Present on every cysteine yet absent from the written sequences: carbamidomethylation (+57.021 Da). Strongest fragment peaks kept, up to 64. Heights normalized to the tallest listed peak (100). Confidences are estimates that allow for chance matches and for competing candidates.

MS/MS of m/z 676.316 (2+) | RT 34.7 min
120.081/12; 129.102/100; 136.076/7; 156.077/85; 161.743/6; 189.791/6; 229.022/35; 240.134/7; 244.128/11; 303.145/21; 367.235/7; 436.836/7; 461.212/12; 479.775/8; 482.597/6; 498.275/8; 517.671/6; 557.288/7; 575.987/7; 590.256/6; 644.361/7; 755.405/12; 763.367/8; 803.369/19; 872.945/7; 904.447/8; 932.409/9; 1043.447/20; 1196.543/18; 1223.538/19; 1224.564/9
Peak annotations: y1+ (156.08), y2+ (303.15), y4+ (461.21), y5+ (590.26), y8+ (803.37), y9+ (932.41), y11+ (1223.54), b11+ (1196.54), y10-NH3+ (1043.45), F immonium (120.08), Y immonium (136.08)
Best candidate: KYQEGGVESAFH [very strong]
PTMs: none
Explained intensity: 45%
Protein's organism: Homo sapiens
Neutral mass: 1350.617 Da

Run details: Sample species: Homo sapiens. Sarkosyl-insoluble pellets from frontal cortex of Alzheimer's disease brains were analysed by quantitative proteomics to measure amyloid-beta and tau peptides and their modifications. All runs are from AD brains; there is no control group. Recorded for this sample: material: frontal cortex; clinical group: Alzheimer's disease. Cleaved with Lys-N. Acquisition: HCD on Orbitrap Eclipse.